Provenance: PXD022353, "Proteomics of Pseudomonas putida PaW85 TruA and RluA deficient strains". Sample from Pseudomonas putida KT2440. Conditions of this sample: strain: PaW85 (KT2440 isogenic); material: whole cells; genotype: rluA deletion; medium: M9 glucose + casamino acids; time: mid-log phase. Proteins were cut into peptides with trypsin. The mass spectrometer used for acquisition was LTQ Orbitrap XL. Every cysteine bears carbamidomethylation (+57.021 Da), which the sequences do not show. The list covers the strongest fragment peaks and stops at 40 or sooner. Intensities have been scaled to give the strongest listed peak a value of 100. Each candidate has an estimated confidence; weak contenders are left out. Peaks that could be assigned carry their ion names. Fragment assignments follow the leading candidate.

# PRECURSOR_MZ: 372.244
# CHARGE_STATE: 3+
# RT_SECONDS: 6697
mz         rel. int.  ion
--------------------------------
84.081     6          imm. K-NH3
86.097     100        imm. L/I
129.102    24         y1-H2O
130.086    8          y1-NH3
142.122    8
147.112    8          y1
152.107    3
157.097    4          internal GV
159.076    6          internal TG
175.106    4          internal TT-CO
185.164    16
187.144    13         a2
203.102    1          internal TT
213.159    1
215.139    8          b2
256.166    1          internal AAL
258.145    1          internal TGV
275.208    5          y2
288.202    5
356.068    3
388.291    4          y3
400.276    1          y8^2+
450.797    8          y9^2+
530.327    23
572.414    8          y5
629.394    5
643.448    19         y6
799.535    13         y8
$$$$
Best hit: LTTGVAALLKK (prob. 99%)
Formula: C51H95N13O14
Cleavages seen: 7 of 10
Order not fixed by the main ion series: L1-T2, G4-V5, A7-L8